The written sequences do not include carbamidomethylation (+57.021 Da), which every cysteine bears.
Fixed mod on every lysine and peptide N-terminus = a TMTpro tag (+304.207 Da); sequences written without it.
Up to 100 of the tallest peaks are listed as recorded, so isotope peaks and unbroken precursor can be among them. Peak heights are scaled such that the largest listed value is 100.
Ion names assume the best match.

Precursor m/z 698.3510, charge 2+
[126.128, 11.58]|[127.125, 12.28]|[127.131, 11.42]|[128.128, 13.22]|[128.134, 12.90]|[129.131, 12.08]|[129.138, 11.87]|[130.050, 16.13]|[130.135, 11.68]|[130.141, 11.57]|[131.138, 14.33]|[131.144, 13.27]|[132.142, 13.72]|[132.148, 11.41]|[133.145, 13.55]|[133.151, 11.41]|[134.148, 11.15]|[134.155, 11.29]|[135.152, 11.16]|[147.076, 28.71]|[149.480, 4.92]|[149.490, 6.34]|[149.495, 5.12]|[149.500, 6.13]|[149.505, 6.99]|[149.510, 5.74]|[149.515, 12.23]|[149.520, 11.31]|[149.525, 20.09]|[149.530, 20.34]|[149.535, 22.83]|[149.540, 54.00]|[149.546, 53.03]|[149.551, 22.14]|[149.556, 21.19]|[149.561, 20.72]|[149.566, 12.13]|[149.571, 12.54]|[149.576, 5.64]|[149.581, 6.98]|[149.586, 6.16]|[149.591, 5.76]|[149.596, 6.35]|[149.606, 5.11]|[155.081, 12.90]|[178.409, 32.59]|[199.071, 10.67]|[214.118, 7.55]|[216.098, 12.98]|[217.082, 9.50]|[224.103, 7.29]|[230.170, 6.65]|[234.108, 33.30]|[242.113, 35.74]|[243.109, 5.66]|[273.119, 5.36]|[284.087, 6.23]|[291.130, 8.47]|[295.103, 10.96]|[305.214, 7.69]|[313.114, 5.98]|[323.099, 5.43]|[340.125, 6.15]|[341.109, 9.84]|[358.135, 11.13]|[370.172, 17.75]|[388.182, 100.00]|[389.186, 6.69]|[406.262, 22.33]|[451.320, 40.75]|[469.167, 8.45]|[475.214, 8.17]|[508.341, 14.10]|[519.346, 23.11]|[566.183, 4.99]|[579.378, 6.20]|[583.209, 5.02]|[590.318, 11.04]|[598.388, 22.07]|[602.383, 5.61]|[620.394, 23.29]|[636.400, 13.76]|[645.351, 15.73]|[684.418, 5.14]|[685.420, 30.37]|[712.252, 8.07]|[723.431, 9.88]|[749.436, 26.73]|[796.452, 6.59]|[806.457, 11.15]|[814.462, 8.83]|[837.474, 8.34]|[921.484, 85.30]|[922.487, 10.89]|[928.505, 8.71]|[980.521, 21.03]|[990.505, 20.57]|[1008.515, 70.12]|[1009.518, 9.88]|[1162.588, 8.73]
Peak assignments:
126.128 reporter
127.125 reporter
127.131 reporter
128.128 reporter
128.134 reporter
129.131 reporter
129.138 reporter
130.135 reporter
130.141 reporter
131.138 reporter
131.144 reporter
132.142 reporter
132.148 reporter
133.145 reporter
133.151 reporter
134.148 reporter
134.155 reporter
135.152 reporter
147.076 y1
216.098 y2-H2O
217.082 y2-NH3
224.103 internal-SPG-H2O
234.108 y2
242.113 internal-SPG
273.119 y3-H2O
291.130 y3
305.214 whole tag
370.172 y4-H2O
388.182 y4
389.186 y4 13C
406.262 b1
475.214 y5
519.346 b2
602.383 b3-H2O
620.394 b3
749.436 b4
806.457 b5
921.484 b6
922.487 b6 13C
980.521 a7
990.505 b7-H2O
1008.515 b7
1009.518 b7 13C
1162.588 b9
Proposed sequence: TLTEGDSPGSQ (0.99)
Modifications: only the fixed ones
Molecular formula: C51[13C]7H95N13[15N]2O24
Share of listed intensity explained: 54%
Backbone bonds with an ion: 10 of 10
Protein match: Transmembrane ascorbate-dependent reductase CYB561 (CYB561, P49447)
Location: 241-251
Measured neutral mass: 1394.687 Da

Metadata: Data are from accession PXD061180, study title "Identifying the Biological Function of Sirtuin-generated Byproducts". Sample: Homo sapiens. The sample: strain: HCT116; material: cell lysate; extract: soluble fraction after 48-58 °C heat gradient; multiplexed treatments: water control, O-acetyl-ADP-ribose, ADP-ribose, nicotinamide, NAD, AMP (1 mM each). The proteins had been digested by trypsin. Spectra from Orbitrap Fusion Lumos, fragmentation method HCD.